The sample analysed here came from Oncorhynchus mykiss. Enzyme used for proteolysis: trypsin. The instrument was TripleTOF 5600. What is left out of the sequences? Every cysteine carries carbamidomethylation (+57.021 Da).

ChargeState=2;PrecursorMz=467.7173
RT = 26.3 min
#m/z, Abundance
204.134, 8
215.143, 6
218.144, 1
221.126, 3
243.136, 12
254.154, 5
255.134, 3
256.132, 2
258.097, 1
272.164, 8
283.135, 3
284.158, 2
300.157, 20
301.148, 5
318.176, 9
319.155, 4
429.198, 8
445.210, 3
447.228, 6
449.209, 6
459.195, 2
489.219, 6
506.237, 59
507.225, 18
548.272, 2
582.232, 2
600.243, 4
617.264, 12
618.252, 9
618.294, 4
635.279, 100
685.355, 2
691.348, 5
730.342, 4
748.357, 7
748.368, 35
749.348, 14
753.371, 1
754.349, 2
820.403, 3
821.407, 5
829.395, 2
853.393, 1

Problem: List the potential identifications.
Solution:
1) DALEGMNGK (prob. 99%)

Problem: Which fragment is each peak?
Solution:
y6: 635.279
y5: 506.237
y7: 748.368
b3: 300.157
int LE: 243.136
b6: 617.264
y3: 318.176
y6-NH3: 618.252
a3: 272.164
b4: 429.198
y2: 204.134
y5-NH3: 489.219
y4: 449.209
y3-NH3: 301.148
y7-H2O: 730.342